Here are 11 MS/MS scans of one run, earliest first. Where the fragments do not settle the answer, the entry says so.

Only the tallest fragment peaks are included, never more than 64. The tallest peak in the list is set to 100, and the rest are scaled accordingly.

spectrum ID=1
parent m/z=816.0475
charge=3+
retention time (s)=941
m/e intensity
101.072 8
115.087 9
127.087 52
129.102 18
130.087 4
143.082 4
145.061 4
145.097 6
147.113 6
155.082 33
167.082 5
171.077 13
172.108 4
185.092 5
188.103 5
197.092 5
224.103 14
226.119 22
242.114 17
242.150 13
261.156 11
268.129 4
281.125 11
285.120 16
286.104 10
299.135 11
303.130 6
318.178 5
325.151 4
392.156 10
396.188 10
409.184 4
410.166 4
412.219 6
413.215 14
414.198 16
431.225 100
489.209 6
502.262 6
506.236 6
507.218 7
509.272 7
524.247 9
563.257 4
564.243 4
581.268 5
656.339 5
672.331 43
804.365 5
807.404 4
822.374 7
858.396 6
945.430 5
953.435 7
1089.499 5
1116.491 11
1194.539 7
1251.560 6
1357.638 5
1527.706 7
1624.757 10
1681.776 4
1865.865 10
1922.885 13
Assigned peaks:
101.07  immonium Q
127.09  a2+
129.10  y1-H2O+
130.09  y1-NH3+
143.08  int(P[+15.9949]G-CO)
145.06  int(SG)
147.11  y1+
155.08  b2+
167.08  int(PS-H2O)
171.08  int(P[+15.9949]G)
185.09  int(PS)
224.10  b3-H2O+
226.12  int(PQ)
242.11  b3+
242.15  int(P[+15.9949]K)
261.16  y2+
268.13  int(GPP[+15.9949])
281.13  b4-H2O+
285.12  int(P[+15.9949]GN)
299.14  b4+
318.18  y3+
325.15  int(GPP[+15.9949]G)
396.19  b5+
412.22  int(P[+15.9949]GP[+15.9949]K)
413.22  y4-H2O+
414.20  y4-NH3+
431.23  y4+
502.26  y5+
506.24  b6-H2O+
507.22  b6-NH3+
509.27  int(PP[+15.9949]GP[+15.9949]K)
524.25  b6+
563.26  b7-H2O+
564.24  b7-NH3+
581.27  b7+
672.33  y7+
804.37  b10-H2O+
822.37  b10+
858.40  y9+
945.43  y10+
953.44  y21-NH3++
1089.50  b13+
1116.49  y12+
1357.64  y14+
1527.71  y16+
1624.76  y17+
1681.78  y18+
1865.87  y20+
1922.89  y21+
Rank 1: GPSGPQGPSGPP[+15.9949]GP[+15.9949]KGNSGEP[+15.9949]GAP[+15.9949]GNK 70%

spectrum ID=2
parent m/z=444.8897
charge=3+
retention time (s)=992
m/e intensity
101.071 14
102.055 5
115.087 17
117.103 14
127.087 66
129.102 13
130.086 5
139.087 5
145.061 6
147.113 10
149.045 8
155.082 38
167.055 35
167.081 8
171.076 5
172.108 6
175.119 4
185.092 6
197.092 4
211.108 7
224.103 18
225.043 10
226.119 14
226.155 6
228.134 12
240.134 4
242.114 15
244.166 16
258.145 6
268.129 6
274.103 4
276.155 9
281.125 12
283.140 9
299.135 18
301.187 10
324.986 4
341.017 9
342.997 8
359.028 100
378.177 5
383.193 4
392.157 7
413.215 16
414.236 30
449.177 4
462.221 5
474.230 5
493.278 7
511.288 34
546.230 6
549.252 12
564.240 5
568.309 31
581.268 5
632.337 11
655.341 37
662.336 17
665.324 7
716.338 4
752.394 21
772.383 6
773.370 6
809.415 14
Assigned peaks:
101.07  immonium Q
127.09  a2+
129.10  y1-H2O+
130.09  y1-NH3+
145.06  int(SG)
147.11  y1+
155.08  b2+
167.08  int(PS-H2O)
171.08  int(P[+15.9949]G)
185.09  int(PS)
211.11  int(PP[+15.9949])
224.10  b3-H2O+
226.12  int(PQ)
226.16  y2-H2O+
242.11  b3+
244.17  y2+
268.13  int(GPP[+15.9949])
281.13  b4-H2O+
283.14  int(GPQ)
299.14  b4+
301.19  y3+
378.18  b5-H2O+
414.24  y4+
511.29  y5+
564.24  b7-NH3+
568.31  y6+
581.27  b7+
655.34  y7+
752.39  y8+
809.42  y9+
Rank 1: GPSGPQGPSGPP[+15.9949]GPK 75%

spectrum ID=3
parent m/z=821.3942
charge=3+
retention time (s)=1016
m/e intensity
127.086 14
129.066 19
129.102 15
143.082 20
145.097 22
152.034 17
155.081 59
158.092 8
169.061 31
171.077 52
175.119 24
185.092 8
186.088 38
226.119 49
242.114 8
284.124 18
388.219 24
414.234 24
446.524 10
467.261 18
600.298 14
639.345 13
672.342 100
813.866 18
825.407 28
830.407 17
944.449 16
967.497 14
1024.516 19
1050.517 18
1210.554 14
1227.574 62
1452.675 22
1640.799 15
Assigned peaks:
158.09  a2+
169.06  b2-NH3+
175.12  y1+
186.09  b2+
226.12  int(PGA)
242.11  int(P[+15.9949]GA)
284.12  int(GEP)
414.23  int(VKGE)
672.34  y7+
830.41  y9+
944.45  y10+
1210.55  y13-NH3+
1227.57  y13+
1452.68  y16+
Rank 1: GQP[+15.9949]GAP[+15.9949]GVKGEPGAPGENGTP[+15.9949]GQAGAR 20% / GQPGAP[+15.9949]GVKGEP[+15.9949]GAPGENGTP[+15.9949]GQAGAR 5% / GQP[+15.9949]GAPGVKGEP[+15.9949]GAPGENGTP[+15.9949]GQAGAR 5%
The site of the modification is ambiguous.

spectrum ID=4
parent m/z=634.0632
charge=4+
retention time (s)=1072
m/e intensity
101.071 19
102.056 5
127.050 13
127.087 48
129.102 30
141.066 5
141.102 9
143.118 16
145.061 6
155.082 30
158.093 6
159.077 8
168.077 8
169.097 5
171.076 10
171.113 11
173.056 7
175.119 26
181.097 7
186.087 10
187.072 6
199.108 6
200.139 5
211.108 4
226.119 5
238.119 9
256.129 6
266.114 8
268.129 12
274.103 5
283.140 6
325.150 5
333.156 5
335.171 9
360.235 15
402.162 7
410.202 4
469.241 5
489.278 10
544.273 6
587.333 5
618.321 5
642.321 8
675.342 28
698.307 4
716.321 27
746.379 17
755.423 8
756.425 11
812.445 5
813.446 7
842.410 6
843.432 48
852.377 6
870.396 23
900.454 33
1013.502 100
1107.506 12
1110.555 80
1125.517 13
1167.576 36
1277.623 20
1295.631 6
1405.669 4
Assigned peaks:
101.07  immonium Q
102.06  immonium E
127.09  int(PG-CO)
141.07  int(TG-H2O)
141.10  int(PA-CO)
143.12  int(GI-CO)
145.06  a2+
155.08  int(PG)
158.09  y1-NH3+
159.08  int(TG)
169.10  int(PA)
171.08  int(P[+15.9949]G)
171.11  int(GI)
173.06  b2+
175.12  y1+
181.10  int(PT-H2O)
186.09  int(QG)
187.07  int(GE)
199.11  int(PT)
200.14  int(AK)
211.11  int(PP[+15.9949])
226.12  int(GPA)
238.12  int(GPT-H2O)
256.13  int(GPT)
268.13  int(GPP[+15.9949])
274.10  b3+
283.14  int(QGP)
325.15  int(GPP[+15.9949]G)
360.24  y3+
402.16  b5+
410.20  int(PGPTG)
489.28  y4+
618.32  y5+
675.34  y6+
698.31  b8-H2O+
716.32  b8+
746.38  y7+
843.43  y8+
852.38  b10-H2O+
870.40  b10+
900.45  y9+
1013.50  y10+
1107.51  b13-H2O+
1110.56  y11+
1125.52  b13+
1167.58  y12+
1277.62  y13-H2O+
1295.63  y13+
1405.67  b16-H2O+
Rank 1: GDTGAKGEPGPTGIQGPP[+15.9949]GPAGEEGKR 75%

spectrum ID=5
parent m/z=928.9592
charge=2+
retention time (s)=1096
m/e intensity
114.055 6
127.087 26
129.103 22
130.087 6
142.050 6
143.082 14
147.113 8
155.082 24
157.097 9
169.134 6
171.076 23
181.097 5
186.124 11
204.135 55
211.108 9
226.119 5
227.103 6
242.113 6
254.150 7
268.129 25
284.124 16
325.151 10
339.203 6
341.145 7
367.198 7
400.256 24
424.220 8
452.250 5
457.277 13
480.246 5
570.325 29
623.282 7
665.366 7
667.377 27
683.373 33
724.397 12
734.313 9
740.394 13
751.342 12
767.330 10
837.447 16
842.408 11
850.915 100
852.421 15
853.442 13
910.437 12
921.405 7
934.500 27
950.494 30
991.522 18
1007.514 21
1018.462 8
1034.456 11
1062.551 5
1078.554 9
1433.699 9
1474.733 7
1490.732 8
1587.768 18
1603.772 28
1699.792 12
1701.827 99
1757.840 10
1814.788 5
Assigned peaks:
127.09  int(GP-CO)
129.10  a2+
130.09  y1-NH3+
143.08  int(P[+15.9949]G-CO)
147.11  y1+
155.08  int(GP)
157.10  b2+
171.08  int(P[+15.9949]G)
186.12  y2-H2O+
204.14  y2+
211.11  int(PP[+15.9949])
226.12  int(AGP)
227.10  int(P[+15.9949]P[+15.9949])
242.11  int(GPS)
254.15  b3+
268.13  int(GPP[+15.9949])
284.12  int(P[+15.9949]GP[+15.9949])
325.15  int(GPP[+15.9949]G)
339.20  a4+
341.15  int(GP[+15.9949]P[+15.9949]G)
367.20  b4+
400.26  y4+
424.22  b5+
457.28  y5+
480.25  int(P[+15.9949]P[+15.9949]GPV)
570.33  y6+
683.37  y7+
740.39  y8+
842.41  y19-NH3++
850.92  y19++
853.44  y9+
950.49  y10+
1007.51  y11+
1078.55  y12+
1433.70  y16+
1490.73  y17+
1603.77  y18+
1757.84  y20+
Rank 1: VGPP[+15.9949]GPSGNAGPP[+15.9949]GP[+15.9949]P[+15.9949]GPVGK 45% / VGPP[+15.9949]GPSGNAGP[+15.9949]P[+15.9949]GPP[+15.9949]GPVGK 15% / VGPP[+15.9949]GP[+15.9949]SGNAGPP[+15.9949]GPP[+15.9949]GPVGK 10%
The site of the modification is ambiguous.

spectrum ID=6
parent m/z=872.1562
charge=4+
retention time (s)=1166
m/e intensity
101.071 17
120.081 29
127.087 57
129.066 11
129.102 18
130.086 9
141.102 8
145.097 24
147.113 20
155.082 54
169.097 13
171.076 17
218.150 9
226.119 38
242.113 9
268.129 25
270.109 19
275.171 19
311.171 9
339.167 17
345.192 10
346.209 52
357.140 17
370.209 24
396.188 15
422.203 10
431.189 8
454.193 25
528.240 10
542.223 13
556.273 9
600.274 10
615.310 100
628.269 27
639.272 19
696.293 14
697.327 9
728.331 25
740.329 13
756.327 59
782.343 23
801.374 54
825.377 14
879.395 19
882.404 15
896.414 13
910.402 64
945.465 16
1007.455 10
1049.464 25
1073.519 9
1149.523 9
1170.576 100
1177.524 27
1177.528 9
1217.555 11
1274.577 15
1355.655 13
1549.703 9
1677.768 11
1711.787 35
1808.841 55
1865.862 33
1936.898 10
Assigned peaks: none
Rank 1: no peptide assigned

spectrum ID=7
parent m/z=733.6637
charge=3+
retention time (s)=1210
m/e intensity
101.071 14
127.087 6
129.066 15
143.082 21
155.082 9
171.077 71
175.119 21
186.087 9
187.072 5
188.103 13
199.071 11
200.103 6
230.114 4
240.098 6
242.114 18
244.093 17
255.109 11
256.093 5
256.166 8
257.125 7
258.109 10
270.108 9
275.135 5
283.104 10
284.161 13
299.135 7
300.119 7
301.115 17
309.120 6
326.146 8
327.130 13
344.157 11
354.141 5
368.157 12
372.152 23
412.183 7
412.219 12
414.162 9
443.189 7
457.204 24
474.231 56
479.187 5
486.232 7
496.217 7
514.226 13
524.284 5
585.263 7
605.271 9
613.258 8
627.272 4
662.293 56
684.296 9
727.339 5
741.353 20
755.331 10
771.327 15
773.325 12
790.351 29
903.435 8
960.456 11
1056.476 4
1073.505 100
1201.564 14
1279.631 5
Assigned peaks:
101.07  immonium Q
129.07  int(AG)
143.08  int(P[+15.9949]G-CO)
171.08  int(P[+15.9949]G)
175.12  y1+
186.09  int(QG)
187.07  int(DA)
200.10  int(AGA)
240.10  int(P[+15.9949]GS-H2O)
242.11  int(GAP[+15.9949])
244.09  b3+
257.13  int(QGA)
258.11  int(P[+15.9949]GS)
283.10  b4-H2O+
284.16  int(P[+15.9949]GL)
299.14  int(GAP[+15.9949]G)
300.12  int(P[+15.9949]GE)
301.12  b4+
344.16  y3-NH3+
354.14  b5-H2O+
372.15  b5+
412.18  int(P[+15.9949]GAP[+15.9949]G)
412.22  int(P[+15.9949]GLQ)
443.19  int(P[+15.9949]GSQG)
457.20  y4-NH3+
474.23  y4+
514.23  int(P[+15.9949]GSQGA)
585.26  a8+
605.27  y5+
613.26  b8+
662.29  y6+
773.33  y7-NH3+
790.35  y7+
903.44  y8+
960.46  y9+
1056.48  y10-NH3+
1073.51  y10+
1201.56  y12+
Rank 1: GDAGAP[+15.9949]GAP[+15.9949]GSQGAP[+15.9949]GLQGMP[+15.9949]GER 70%

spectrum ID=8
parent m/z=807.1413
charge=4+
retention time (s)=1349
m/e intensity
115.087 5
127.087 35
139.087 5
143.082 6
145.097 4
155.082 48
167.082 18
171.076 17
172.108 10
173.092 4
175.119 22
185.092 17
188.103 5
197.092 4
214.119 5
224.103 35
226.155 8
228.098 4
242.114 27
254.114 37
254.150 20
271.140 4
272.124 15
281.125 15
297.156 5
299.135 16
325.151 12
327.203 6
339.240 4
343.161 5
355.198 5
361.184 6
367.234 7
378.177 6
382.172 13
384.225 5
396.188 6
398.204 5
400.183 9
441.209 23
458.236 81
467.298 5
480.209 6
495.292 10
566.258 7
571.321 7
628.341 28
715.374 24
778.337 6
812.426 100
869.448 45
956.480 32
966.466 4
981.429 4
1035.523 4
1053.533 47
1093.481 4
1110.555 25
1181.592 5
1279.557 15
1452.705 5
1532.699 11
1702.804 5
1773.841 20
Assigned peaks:
127.09  a2+
143.08  int(P[+15.9949]G-CO)
145.10  int(TA-CO)
155.08  b2+
167.08  int(PS-H2O)
171.08  int(P[+15.9949]G)
173.09  int(TA)
175.12  y1+
185.09  int(PS)
214.12  a3+
224.10  b3-H2O+
242.11  b3+
254.11  int(P[+15.9949]GT-H2O)
271.14  a4+
272.12  int(P[+15.9949]GT)
281.13  b4-H2O+
299.14  b4+
325.15  int(GPP[+15.9949]G)
327.20  int(GVLG)
343.16  int(AP[+15.9949]GT)
355.20  int(LGAP[+15.9949])
361.18  y3+
378.18  b5-H2O+
396.19  b5+
398.20  y8-NH3++
400.18  int(P[+15.9949]GTAG)
441.21  y4-NH3+
458.24  y4+
480.21  int(PP[+15.9949]GPD)
566.26  b7+
571.32  y5+
628.34  y6+
715.37  y7+
778.34  b9+
812.43  y8+
869.45  y9+
956.48  y10+
1035.52  y11-H2O+
1053.53  y11+
1110.56  y12+
1181.59  y13+
1452.71  y16+
1532.70  b17+
1702.80  b19+
1773.84  b20+
Rank 1: GPSGPP[+15.9949]GPDGNKGEP[+15.9949]GVLGAP[+15.9949]GTAGPSGPSGLPGER 55% / GPSGPP[+15.9949]GP[+15.9949]DGNKGEPGVLGAP[+15.9949]GTAGPSGPSGLPGER 20%
The site of the modification is ambiguous.

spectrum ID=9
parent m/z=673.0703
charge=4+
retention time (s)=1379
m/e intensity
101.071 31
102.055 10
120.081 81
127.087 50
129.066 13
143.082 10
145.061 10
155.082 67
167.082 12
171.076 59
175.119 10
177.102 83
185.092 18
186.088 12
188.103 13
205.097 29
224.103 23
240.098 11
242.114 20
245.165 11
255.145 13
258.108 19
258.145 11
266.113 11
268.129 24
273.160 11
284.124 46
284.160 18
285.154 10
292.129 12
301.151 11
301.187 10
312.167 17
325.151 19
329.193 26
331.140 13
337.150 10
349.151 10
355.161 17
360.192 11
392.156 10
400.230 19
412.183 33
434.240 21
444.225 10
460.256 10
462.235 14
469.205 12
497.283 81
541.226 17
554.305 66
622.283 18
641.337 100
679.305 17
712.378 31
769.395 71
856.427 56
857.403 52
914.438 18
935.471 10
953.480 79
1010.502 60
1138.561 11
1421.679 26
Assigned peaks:
101.07  immonium Q
102.06  immonium E
120.08  immonium F
127.09  int(GP-CO)
129.07  int(GA)
143.08  int(P[+15.9949]G-CO)
145.06  int(SG)
155.08  int(GP)
167.08  int(SP-H2O)
171.08  int(P[+15.9949]G)
175.12  y1+
177.10  a2+
185.09  int(SP)
186.09  int(QG)
205.10  b2+
224.10  int(GSP-H2O)
240.10  int(EQ-H2O)
242.11  int(GSP)
255.15  y2-NH3+
258.11  int(EQ)
258.15  int(SGL)
266.11  int(PGE-H2O)
268.13  int(GPP[+15.9949])
284.12  int(PGE)
292.13  b3+
312.17  y3-NH3+
325.15  int(GPP[+15.9949]G)
329.19  y3+
331.14  b4-H2O+
349.15  b4+
355.16  int(PP[+15.9949]GS)
400.23  y4+
412.18  int(PGEQ)
434.24  a5+
444.23  b5-H2O+
462.24  b5+
469.21  int(PGEQG)
497.28  y5+
541.23  int(P[+15.9949]GSPGE)
554.31  y6+
641.34  y7+
712.38  y8+
769.40  y9+
856.43  y10+
914.44  b10+
935.47  y11-H2O+
953.48  y11+
1010.50  y12+
1138.56  y13+
1421.68  y16+
Rank 1: GFSGLQGPP[+15.9949]GPP[+15.9949]GSPGEQGPSGASGPAGPR 40% / GFSGLQGPP[+15.9949]GPPGSP[+15.9949]GEQGPSGASGPAGPR 20%
The site of the modification is ambiguous.

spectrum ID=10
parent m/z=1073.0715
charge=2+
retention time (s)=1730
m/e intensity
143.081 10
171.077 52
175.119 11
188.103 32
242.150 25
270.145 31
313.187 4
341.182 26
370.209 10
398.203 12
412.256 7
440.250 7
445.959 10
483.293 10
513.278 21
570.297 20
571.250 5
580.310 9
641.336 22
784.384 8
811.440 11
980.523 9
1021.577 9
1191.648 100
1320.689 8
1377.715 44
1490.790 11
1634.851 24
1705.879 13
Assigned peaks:
143.08  int(P[+15.9949]G-CO)
171.08  int(P[+15.9949]G)
175.12  y1+
242.15  int(GIA)
270.15  int(P[+15.9949]GV)
313.19  a4+
341.18  b4+
398.20  int(P[+15.9949]GVAG)
412.26  a5+
440.25  b5+
513.28  y5+
570.30  y6+
641.34  y7+
811.44  y9+
1021.58  y11+
1191.65  y13+
1320.69  y14+
1377.72  y15+
1490.79  y16+
1634.85  y18+
1705.88  y19+
Rank 1: GLP[+15.9949]GVAGSLGEP[+15.9949]GPLGIAGPP[+15.9949]GAR 70%

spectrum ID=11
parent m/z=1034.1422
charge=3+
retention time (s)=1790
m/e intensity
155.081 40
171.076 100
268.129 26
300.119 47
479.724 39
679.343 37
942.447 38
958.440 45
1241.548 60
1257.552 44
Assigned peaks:
268.13  int(GP[+15.9949]P)
300.12  int(GEP[+15.9949])
479.72  y10++
679.34  b8+
958.44  y10+
1257.55  y13+
Rank 1: GLP[+15.9949]GP[+15.9949]PGAP[+15.9949]GPQGFQGPPGEP[+15.9949]GEP[+15.9949]GASGPM[+15.9949]GPR 20% / GLP[+15.9949]GP[+15.9949]PGAP[+15.9949]GPQGFQGPP[+15.9949]GEPGEP[+15.9949]GASGPM[+15.9949]GPR 5% / GLP[+15.9949]GPP[+15.9949]GAP[+15.9949]GP[+15.9949]QGFQGPPGEPGEP[+15.9949]GASGPM[+15.9949]GPR 5%
The site of the modification is ambiguous.

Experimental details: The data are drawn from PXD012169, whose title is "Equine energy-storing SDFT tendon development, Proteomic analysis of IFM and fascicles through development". The biological material was derived from Equus caballus. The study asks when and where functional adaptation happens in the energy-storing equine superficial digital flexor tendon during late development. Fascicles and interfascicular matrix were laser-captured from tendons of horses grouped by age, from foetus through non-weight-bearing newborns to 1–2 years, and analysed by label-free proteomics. enzyme=trypsin. Instrument for these spectra: Q Exactive.